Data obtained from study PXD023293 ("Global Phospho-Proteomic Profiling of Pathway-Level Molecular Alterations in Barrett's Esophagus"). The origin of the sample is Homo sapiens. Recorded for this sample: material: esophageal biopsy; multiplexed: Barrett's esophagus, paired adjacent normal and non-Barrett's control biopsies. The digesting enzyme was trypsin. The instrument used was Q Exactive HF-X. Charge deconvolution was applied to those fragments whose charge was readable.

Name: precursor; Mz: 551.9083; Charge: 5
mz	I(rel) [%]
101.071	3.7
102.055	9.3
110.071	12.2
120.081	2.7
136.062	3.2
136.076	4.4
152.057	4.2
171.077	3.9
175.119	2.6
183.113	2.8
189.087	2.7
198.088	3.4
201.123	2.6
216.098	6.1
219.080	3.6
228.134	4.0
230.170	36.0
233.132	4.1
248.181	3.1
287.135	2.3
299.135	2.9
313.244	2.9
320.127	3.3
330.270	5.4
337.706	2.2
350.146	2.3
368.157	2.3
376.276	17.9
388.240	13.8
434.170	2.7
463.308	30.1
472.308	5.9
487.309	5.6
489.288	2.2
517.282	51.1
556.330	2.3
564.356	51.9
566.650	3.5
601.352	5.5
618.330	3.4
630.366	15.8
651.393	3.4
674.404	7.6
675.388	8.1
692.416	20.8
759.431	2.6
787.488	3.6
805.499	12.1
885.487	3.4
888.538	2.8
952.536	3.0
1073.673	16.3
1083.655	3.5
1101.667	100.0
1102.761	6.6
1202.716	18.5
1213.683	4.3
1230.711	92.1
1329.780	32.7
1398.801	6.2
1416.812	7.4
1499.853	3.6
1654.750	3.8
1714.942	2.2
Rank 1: [+229.1629]-SAELNK[+229.1629]EVSTNTAM[+15.9949]IQTSK[+229.1629], almost certain, 99%
Modifications: a TMT 6/10/11-plex tag on the N-terminus, a TMT 6/10/11-plex tag on K6, oxidation on M14 and a TMT 6/10/11-plex tag on K19
Calculated monoisotopic mass: 2754.5042 Da
Matched intensity: 88%
Cleavages seen: 14 of 18
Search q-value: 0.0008
From protein: Keratin, type I cytoskeletal 13 (KRT13, P13646)
Residues: 300-318
Precursor neutral mass: 2754.505 Da
Fragment ions:
1101.667 → b_6
1230.711 → b_7
564.356 → y_3
517.282 → b_3
230.170 → intact tag
1329.780 → b_8
463.308 → y_2
692.416 → y_4
1202.716 → a_7
376.276 → y_1
1073.673 → a_6
630.366 → b_4
388.240 → b_2
805.499 → y_5
102.055 → E immonium
675.388 → y_4-17
674.404 → y_4-18
1416.812 → b_9
1398.801 → b_9-18
216.098 → int TN
472.308 → int NK[+229.1629]
487.309 → int K[+229.1629]E
601.352 → int NK[+229.1629]E
1213.683 → b_7-17
228.134 → int LN
171.077 → int ST-18
101.071 → Q immonium
219.080 → int AM[+15.9949]
1499.853 → b_10-18
787.488 → y_5-18
1083.655 → b_6-18
198.088 → int TN-18
320.127 → int TAM[+15.9949]
952.536 → y_6
888.538 → y_6-64
434.170 → int NTAM[+15.9949]
189.087 → int ST
759.431 → b_10^2
287.135 → int NTA
1714.942 → b_12-18
337.706 → y_4-18^2
489.288 → a_3